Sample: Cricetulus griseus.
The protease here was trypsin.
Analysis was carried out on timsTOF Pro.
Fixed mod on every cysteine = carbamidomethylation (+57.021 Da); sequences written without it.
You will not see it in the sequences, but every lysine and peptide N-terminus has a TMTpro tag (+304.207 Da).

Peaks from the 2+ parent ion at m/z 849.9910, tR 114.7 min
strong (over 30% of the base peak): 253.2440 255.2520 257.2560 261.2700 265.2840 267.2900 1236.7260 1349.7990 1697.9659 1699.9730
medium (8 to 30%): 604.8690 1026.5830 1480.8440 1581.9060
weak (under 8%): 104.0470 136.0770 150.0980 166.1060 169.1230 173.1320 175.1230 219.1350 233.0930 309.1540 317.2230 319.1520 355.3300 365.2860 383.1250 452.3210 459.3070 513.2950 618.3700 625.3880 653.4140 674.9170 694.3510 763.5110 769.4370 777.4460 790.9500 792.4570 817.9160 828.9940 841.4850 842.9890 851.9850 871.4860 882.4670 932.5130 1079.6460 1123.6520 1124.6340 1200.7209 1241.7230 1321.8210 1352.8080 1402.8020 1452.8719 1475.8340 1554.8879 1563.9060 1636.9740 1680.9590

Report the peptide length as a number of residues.
Length: 9 residues.

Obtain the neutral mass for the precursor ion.
Subtract 1.00728 from the m/z and multiply the result by 2: 1697.967 Da.

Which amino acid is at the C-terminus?
Valine, i.e. V.

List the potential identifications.
KCEPIIMTV [very strong, 98%]

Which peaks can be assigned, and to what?
y2 at 219.1350, b3 at 1026.5830, b4 at 1123.6520, b5 at 1236.7260, b6 at 1349.7990, b7 at 1480.8440, b8 at 1581.9060, b8-H2O at 1563.9060, a6 at 1321.8210, precursor-NH3^2 at 841.4850

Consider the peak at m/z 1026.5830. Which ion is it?
The signal at m/z 1026.5830 is annotated b3: the first 3 residues (KCE), charge 1+.

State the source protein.
Coronin (Coro1c, G3HI96), residues 342 to 350; number of other genes with the same peptide: 1.